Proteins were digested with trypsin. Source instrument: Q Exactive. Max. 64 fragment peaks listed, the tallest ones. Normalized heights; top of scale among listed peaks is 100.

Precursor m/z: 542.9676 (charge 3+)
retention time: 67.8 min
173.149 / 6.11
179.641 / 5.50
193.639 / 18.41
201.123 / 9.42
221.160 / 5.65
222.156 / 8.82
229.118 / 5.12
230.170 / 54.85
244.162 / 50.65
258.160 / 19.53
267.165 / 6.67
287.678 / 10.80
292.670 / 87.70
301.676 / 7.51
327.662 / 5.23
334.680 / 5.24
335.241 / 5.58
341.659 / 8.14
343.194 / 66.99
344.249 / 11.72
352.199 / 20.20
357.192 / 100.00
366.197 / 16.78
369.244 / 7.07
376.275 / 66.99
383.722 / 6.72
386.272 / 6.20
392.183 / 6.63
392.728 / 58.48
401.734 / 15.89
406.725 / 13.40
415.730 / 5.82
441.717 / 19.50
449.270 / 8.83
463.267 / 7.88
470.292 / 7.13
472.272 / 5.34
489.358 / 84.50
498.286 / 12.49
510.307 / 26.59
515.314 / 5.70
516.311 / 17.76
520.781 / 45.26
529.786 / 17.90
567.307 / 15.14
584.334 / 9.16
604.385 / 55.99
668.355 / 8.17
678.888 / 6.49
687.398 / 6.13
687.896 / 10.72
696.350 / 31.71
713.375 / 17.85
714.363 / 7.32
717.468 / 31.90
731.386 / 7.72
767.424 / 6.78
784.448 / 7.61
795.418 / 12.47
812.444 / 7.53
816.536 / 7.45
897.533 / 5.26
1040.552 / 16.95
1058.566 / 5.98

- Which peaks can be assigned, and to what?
  376.28,y1
489.36,y2
604.39,y3
717.47,y4
816.54,y5
386.27,b1
193.64,b1^2
515.31,b2
258.16,b2^2
341.66,b3^2
498.29,b2-17
584.33,b3-98
292.67,b3-98^2
713.38,b4-98
357.19,b4-98^2
812.44,b5-98
406.73,b5-98^2
463.27,b6-98^2
1040.55,b7-98
520.78,b7-98^2
510.31,precursor-98^3
201.12,EV-28 internal
229.12,EV internal
230.17,whole tag

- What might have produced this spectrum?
  [TMT6plex]-RES[Phospho]EVLDLK[TMT6plex], probability 99%

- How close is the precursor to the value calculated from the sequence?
  By calculation the m/z is 542.9671, which means an error of +0.9 ppm.